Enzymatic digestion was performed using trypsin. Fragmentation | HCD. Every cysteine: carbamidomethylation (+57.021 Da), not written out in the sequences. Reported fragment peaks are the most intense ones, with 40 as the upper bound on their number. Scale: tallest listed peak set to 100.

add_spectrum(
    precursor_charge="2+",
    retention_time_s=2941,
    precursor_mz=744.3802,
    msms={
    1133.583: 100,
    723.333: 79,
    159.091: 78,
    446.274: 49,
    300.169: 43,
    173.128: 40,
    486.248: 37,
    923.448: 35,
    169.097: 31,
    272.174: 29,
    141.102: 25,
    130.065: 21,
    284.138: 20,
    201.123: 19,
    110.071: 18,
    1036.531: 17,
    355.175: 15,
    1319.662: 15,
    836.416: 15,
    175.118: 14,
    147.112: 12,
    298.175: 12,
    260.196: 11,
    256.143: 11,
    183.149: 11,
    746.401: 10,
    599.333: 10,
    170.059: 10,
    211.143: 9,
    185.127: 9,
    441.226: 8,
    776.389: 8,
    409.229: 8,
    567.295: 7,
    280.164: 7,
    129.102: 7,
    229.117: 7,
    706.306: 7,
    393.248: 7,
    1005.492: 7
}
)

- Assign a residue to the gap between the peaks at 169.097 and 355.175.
  A difference of 186.078 is observed; it matches tryptophan (W), residue mass 186.079.

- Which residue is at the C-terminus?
  Arginine, R.

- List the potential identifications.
    APWPLSLPGCPHR (99%)

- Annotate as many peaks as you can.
  175.118,y(1)+
409.229,y(3)+
723.333,y(6)+
836.416,y(7)+
923.448,y(8)+
1036.531,y(9)+
1133.583,y(10)+
567.295,y(10)++
1319.662,y(11)+
169.097,b(2)+
355.175,b(3)+
706.306,y(6)-NH3+
141.102,a(2)+
173.128,internal LS-CO
183.149,internal PL-CO
201.123,internal LS
211.143,internal PL
256.143,internal PW-CO
280.164,internal PLS-H2O
284.138,internal PW
298.175,internal PLS
110.071,immonium H
159.091,immonium W

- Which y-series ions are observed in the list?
  y1, y3, y6, y7, y8, y9, y10 and y11.

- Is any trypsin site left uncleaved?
  It has none.

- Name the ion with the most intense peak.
  mz=1133.583; ion=y(10)+; description=the last 10 residues (PLSLPGCPHR), charge 1+

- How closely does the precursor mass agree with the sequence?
  The m/z calculates to 744.3824, so the error is -3.0 ppm.